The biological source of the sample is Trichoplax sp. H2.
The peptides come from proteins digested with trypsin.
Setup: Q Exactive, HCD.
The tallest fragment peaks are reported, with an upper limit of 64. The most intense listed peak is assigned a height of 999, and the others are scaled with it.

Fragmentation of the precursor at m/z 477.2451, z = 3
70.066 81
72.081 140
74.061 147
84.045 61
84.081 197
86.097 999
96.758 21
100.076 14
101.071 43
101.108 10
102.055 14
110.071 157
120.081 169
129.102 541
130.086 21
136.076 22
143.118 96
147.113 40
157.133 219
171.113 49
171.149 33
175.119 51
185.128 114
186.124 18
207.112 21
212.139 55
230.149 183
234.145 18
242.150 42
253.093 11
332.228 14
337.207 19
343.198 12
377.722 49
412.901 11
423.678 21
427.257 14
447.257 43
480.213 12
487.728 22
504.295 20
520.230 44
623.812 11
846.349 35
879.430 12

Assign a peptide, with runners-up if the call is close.
LAGITKPNDGQC(cam)R [high]

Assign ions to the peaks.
{"70.066": "imm. P", "74.061": "imm. T", "84.045": "imm. Q-NH3", "84.081": "imm. K-NH3", "86.097": "imm. L/I", "101.071": "imm. Q", "101.108": "imm. K", "143.118": "int GI-CO", "157.133": "a2", "171.113": "int GI", "175.119": "y1", "185.128": "b2", "212.139": "int TK-H2O", "230.149": "int TK", "242.150": "b3", "343.198": "int AGIT", "423.678": "y7++", "487.728": "y8++", "520.230": "y4", "846.349": "y7"}

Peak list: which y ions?
y1, y4, y7 and y8.

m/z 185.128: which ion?
m/z 185.128 is labelled b2, which refers to the first 2 residues (LA), charge 1+.

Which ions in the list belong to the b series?
b2 and b3.

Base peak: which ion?
m/z 86.097: imm. L/I, the immonium ion of leucine or isoleucine.